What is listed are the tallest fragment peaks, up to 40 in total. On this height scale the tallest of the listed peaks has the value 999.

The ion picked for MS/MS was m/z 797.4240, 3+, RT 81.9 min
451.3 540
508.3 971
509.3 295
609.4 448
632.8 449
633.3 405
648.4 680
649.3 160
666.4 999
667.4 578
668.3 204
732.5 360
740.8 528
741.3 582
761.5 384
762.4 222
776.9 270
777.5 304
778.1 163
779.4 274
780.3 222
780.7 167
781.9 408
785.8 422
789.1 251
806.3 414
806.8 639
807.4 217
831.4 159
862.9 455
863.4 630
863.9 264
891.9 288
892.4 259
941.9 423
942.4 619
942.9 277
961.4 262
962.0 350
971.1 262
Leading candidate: [+304.2071]-ESAMNNAGNASFILGTGK[+304.2071], 0.90
Chemical formula: C90[13C]14H170N24[15N]4O33S; Precursor error: -2.3 ppm; Matched intensity: 41%; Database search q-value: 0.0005; From protein: Cell division cycle-associated protein 2 (CDCA2, Q69YH5); Location: 14-31; Precursor neutral mass: 2389.250 Da; Residues whose order the peaks leave open: E1-N5, N6-A10, S11-F12
Annotated peaks: y1 = 451.3 | y2 = 508.3 | y3 = 609.4 | y4 = 666.4 | y5 = 779.4 | y6 = 892.4 | y13++ = 777.5 | b10++ = 632.8 | b13++ = 806.8 | b14++ = 863.4 | b16++ = 942.4 | y2 isotope = 509.3

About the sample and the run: Sample source (organism): Homo sapiens. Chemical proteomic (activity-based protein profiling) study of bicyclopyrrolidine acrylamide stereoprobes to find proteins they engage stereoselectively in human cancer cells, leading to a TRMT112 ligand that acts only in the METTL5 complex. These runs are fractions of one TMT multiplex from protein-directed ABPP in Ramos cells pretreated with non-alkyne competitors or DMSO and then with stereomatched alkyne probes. Recorded for this sample: strain: Ramos; material: cells; extract: streptavidin enrichment of probe-labelled proteins (protein-directed ABPP); method: TMT multiplex, MS3, Orbitrap; multiplexed conditions: DMSO or competitors FWG-1A, FWG-1B, FWG-2A, FWG-2B (50 µM, 3 h) followed by alkyne probes FWG-3A, FWG-3B, FWG-4A, FWG-4B (10 µM, 1 h); fraction: 08. The protease used was trypsin. The spectra were recorded with CID fragmentation. Low-resolution MS/MS; allow 0.5 m/z on fragment masses.